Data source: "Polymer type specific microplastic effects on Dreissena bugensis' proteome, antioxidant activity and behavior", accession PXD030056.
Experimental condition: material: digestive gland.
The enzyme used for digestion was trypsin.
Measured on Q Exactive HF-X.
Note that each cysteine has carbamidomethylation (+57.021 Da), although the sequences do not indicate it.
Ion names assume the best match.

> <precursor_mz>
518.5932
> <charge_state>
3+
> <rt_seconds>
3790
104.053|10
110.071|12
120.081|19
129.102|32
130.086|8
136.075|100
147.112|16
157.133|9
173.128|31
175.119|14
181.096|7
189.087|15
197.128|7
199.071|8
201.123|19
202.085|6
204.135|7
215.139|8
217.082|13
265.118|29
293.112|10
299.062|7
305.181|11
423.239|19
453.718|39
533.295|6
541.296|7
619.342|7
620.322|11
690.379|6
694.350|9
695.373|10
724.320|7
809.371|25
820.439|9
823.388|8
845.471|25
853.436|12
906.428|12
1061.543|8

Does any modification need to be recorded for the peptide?
Negative.

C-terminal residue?
K, that is, lysine.

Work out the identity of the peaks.
y1 +K 147.11
y2 +G 204.14
y3 +T 305.18
y5 +LD 533.30
y8 +PSK 845.47
y8(2+) 423.24
y10 +TD 1061.54
b2 +YE 293.11
y1-H2O 129.10
y1-NH3 130.09
a2 265.12
int(PSKLD) 541.30
imm Y 136.08

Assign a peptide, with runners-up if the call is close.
{"YESLTDPSKLDTGK": 0.99}

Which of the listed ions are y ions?
y1, y2, y3, y5, y8 and y10.